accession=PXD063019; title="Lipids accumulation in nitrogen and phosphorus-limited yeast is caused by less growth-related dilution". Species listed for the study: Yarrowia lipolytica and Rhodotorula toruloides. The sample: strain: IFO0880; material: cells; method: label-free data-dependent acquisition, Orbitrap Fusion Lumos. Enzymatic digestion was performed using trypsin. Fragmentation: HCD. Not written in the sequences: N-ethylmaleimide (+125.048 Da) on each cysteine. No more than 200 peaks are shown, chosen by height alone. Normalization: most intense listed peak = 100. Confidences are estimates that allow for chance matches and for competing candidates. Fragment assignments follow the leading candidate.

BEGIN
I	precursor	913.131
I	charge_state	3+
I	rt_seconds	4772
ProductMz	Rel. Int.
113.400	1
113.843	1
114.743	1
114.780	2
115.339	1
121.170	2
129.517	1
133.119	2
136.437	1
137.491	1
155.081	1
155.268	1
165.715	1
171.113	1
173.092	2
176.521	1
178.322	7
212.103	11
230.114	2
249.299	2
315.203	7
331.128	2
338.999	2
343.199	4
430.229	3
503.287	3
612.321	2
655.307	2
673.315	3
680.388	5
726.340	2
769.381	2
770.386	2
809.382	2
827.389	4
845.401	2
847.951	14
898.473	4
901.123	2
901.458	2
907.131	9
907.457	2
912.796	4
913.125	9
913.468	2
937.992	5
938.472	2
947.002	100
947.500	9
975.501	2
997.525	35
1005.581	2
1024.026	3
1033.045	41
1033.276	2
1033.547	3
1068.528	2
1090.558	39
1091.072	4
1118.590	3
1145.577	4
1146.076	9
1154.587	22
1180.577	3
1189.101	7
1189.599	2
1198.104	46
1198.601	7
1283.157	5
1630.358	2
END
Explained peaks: 155.081 -> b2-H2O; 171.113 -> int(GL); 173.092 -> b2; 212.103 -> b3-H2O; 230.114 -> b3; 315.203 -> a4; 331.128 -> int(SQD); 343.199 -> b4; 430.229 -> b5; 655.307 -> b7-H2O; 673.315 -> b7; 680.388 -> y5; 726.340 -> b8-H2O; 827.389 -> b9-H2O; 845.401 -> b9; 847.951 -> y15²⁺; 898.473 -> y16²⁺; 907.131 -> prec-H2O³⁺; 907.457 -> prec-H2O³⁺ 13C; 937.992 -> y17-H2O²⁺; 947.002 -> y17²⁺; 947.500 -> y17²⁺ 13C; 997.525 -> y18²⁺; 1033.045 -> y19²⁺; 1033.547 -> y19²⁺ 13C; 1090.558 -> y20²⁺; 1145.577 -> y21-H2O²⁺; 1146.076 -> y21-NH3²⁺; 1154.587 -> y21²⁺; 1189.101 -> y22-H2O²⁺; 1189.599 -> y22-H2O²⁺ 13C; 1198.104 -> y22²⁺; 1198.601 -> y22²⁺ 13C; 1283.157 -> y24²⁺
Peptide call: ATGLSQDATPTPTSSVFAPLDTFTRR (high)
Modified residues: none | Theoretical neutral mass: 2736.3719 Da | Backbone bonds with an ion: 11 of 25 | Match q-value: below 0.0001